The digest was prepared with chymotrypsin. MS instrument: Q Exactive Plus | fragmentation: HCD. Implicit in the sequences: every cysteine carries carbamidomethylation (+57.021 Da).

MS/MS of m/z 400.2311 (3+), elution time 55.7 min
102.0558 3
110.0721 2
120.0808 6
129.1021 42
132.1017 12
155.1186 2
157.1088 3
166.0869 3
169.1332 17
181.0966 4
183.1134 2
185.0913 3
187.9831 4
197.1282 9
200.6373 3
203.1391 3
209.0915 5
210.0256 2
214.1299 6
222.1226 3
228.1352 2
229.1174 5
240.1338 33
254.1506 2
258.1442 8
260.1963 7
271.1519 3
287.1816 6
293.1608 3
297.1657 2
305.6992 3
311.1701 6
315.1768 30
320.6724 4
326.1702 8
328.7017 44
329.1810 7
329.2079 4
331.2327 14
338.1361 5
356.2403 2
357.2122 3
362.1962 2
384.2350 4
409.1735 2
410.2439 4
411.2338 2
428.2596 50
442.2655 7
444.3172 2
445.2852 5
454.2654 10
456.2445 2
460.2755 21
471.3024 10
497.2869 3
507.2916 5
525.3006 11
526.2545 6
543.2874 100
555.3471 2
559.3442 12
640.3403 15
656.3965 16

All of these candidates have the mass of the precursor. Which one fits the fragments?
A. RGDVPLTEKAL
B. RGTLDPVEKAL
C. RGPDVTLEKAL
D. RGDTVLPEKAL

Answer: B

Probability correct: 99%
Peak identities:
102.0558: E immonium
132.1017: y1
169.1332: internal PV-CO
197.1282: internal PV
203.1391: y2
214.1299: b2
229.1174: internal LD
240.1338: internal EK-H2O
258.1442: internal EK
287.1816: a3
297.1657: b3-H2O
311.1701: internal EKA-H2O
315.1768: b3
320.6724: b6++
326.1702: internal LDP
328.7017: y6++
329.1810: internal EKA
331.2327: y3
357.2122: internal VEK
411.2338: b4-NH3
428.2596: b4
442.2655: y4-H2O
454.2654: internal PVEK
460.2755: y4
525.3006: internal PVEKA
543.2874: b5
559.3442: y5
640.3403: b6
656.3965: y6